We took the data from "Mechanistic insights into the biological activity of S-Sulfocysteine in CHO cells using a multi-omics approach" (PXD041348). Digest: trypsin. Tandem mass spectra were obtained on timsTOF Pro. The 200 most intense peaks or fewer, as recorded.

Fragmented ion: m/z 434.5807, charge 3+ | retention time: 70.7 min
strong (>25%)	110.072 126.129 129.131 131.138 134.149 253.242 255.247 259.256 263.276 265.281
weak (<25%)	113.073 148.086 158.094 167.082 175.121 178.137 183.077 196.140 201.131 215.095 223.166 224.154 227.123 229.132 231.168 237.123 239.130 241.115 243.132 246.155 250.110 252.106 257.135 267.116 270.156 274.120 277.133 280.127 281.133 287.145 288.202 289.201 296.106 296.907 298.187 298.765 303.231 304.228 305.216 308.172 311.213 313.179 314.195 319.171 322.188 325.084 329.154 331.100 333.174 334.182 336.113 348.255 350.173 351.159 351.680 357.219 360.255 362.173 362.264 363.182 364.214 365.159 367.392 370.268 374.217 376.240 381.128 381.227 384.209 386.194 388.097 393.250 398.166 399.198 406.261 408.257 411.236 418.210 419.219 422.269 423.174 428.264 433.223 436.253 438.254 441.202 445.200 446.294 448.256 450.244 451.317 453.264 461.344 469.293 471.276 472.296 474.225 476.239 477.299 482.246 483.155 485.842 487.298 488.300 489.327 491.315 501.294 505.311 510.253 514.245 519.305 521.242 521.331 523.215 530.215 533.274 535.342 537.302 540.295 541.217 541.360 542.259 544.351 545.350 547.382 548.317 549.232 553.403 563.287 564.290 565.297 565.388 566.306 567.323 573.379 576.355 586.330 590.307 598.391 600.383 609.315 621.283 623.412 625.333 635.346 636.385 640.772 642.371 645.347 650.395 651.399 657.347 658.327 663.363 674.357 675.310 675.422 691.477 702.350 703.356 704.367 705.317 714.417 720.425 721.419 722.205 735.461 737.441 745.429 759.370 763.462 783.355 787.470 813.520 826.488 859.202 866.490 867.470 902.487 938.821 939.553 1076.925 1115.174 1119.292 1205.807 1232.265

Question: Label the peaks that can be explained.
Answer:
y1 +R 175.121
y2 +L 288.202
y4 +AQ 487.298
y5 +L 600.383
y6 +H 737.441
y7 +E 866.490
b1 +[TMTpro]-M 436.253
b2 +E 565.297
b3 +H 702.350
b3++ 351.680
y1-NH3 158.094
y6-NH3 720.425
a1 408.257
a2 537.302
a3 674.357
int(HLA) 322.188
int(HLAQ) 450.244
H immonium 110.072
intact tag 305.216
reporter ion 126.129
reporter ion 129.131
reporter ion 131.138
reporter ion 134.149
y4 M+1 488.300
b3 M+1 703.356

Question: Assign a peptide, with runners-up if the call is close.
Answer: [TMTpro]-MEHLAQLR [strong, 95%]

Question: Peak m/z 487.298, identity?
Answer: Peak m/z 487.298 -> y4: the last 4 residues (AQLR), charge 1+.

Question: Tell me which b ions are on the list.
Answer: b1, b2 and b3.

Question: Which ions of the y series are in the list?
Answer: y1, y2, y4, y5, y6 and y7.

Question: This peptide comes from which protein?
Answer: Ribosomal RNA-processing protein 7 homolog A (Rrp7a, A0A9J7FA88), residues 251 to 258; the same sequence is also encoded elsewhere (other genes: 6).